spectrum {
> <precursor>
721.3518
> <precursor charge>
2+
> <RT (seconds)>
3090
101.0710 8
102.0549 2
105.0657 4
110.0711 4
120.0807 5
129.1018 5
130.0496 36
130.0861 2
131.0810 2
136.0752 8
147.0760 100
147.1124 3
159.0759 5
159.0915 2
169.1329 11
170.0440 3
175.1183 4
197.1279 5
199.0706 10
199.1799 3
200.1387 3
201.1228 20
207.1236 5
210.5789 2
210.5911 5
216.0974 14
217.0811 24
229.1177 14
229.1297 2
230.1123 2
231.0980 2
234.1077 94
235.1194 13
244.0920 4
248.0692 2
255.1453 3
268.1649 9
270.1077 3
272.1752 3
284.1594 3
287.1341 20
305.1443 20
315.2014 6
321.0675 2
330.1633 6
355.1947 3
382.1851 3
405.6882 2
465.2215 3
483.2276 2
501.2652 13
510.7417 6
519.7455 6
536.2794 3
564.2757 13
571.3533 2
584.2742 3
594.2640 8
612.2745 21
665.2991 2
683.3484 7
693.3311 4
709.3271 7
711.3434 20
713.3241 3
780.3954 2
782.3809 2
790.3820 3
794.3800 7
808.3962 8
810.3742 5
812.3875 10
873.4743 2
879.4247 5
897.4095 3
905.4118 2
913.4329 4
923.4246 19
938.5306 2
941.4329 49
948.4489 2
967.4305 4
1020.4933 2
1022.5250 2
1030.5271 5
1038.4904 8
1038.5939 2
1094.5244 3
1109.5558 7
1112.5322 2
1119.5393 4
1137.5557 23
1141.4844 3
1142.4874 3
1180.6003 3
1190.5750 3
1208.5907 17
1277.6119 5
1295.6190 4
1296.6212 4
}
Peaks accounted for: imm. Q = 101.07; imm. E = 102.05; imm. H = 110.07; imm. F = 120.08; y1-NH3 = 130.05; int AS-CO = 131.08; y1 = 147.08; int AS = 159.08; int PV-CO = 169.13; int PV = 197.13; a2 = 201.12; int PH-CO = 207.12; y2-H2O = 216.10; y2-NH3 = 217.08; b2 = 229.12; int TE = 231.10; y2 = 234.11; int PH = 235.12; int PVA = 268.16; y3-H2O = 287.13; y3 = 305.14; b3 = 330.16; int PVAS = 355.19; int PHF = 382.19; y5 = 501.27; b9-H2O++ = 510.74; b9++ = 519.75; a5 = 536.28; b5 = 564.28; int PHFTE = 612.27; a6 = 683.35; b6-H2O = 693.33; int PHFTEP = 709.33; b6 = 711.34; b7-H2O = 794.38; b7 = 812.39; a8 = 913.43; b8-H2O = 923.42; b8 = 941.43; b9 = 1038.49; y10-H2O = 1094.52; a10 = 1109.56; y10 = 1112.53; b10-H2O = 1119.54; b10 = 1137.56; a11 = 1180.60; b11-H2O = 1190.58; b11 = 1208.59; b12-H2O = 1277.61; b12 = 1295.62; b12 isotope = 1296.62
Sequences that fit:
- DLTPHFTEPVASQ: 0.99
Modifications: none | Molecular formula: C64H96N16O22 | Calculated monoisotopic mass: 1440.6885 Da | Error: +0.4 ppm | Backbone bonds with an ion: 10 of 12 | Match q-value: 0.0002 | Source protein: Xaa-Pro dipeptidase (LOC116293104, A0A6P8HKP6) | Protein positions: 483-495 | Neutral mass: 1440.689 Da

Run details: Organism: Actinia fragacea. Experimental condition: material: nematocysts; extract: SDT buffer protein extract, trypsin digest. Proteins were digested with trypsin. Instrument: Q Exactive HF.